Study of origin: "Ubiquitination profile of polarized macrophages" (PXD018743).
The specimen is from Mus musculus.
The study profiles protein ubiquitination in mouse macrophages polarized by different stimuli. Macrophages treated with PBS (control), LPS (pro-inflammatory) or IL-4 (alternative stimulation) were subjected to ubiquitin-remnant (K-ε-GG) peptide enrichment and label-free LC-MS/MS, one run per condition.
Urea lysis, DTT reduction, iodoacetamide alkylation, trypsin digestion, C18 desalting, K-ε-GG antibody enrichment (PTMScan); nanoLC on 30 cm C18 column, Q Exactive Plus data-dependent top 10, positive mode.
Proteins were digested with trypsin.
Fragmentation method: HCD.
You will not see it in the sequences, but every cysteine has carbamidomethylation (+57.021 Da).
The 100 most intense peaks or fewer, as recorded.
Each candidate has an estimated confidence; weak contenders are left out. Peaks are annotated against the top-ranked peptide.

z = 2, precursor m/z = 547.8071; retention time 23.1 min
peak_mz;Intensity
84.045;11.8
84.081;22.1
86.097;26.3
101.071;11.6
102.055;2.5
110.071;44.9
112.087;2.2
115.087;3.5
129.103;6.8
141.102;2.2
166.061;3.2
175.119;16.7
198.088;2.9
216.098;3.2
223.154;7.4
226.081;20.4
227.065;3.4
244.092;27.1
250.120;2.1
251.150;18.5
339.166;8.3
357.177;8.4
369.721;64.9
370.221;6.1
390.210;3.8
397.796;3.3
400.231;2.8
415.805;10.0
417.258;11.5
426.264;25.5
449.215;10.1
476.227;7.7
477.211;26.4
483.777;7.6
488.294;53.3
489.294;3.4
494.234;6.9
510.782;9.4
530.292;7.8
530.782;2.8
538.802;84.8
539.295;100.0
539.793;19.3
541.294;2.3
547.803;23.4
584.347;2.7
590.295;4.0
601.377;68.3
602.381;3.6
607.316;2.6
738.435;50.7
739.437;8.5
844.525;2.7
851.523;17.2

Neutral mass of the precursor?
It comes to 1093.600 Da, via (m/z − 1.00728) × 2.

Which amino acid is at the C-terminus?
Arginine [R].

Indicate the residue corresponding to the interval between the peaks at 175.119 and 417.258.
Observed difference: 242.139. Matching residue: lysine (K) with a diglycine remnant of ubiquitin. Residue mass: 242.138.

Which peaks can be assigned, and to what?
175.12 [y1 +R], 417.26 [y2 +K[+114.0429]], 488.29 [y3 +A], 601.38 [y4 +L], 738.44 [y5 +H], 369.72 [y5++], 851.52 [y6 +I], 426.26 [y6++], 483.78 [y7++ +D], 244.09 [b2 +QD], 357.18 [b3 +I], 494.23 [b4 +H], 607.32 [b5 +L], 400.23 [y2-NH3], 584.35 [y4-NH3], 226.08 [b2-H2O], 227.07 [b2-NH3], 339.17 [b3-H2O], 476.23 [b4-H2O], 477.21 [b4-NH3], 590.30 [b5-NH3], 101.07 [a1], 216.10 [a2], 538.80 [precursor-H2O++], 539.30 [precursor-NH3++], 547.80 [precursor++], 223.15 [IH-CO internal], 251.15 [IH internal], 84.05 [Imm-Q-NH3], 86.10 [Imm-L/I], 110.07 [Imm-H], 112.09 [Imm-R-NH3], 370.22 [y5++ 13C], 489.29 [y3 13C], 539.79 [precursor-NH3++ 13C], 602.38 [y4 13C], 739.44 [y5 13C]

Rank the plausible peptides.
QDIHLAK[+114.0429]R (confident)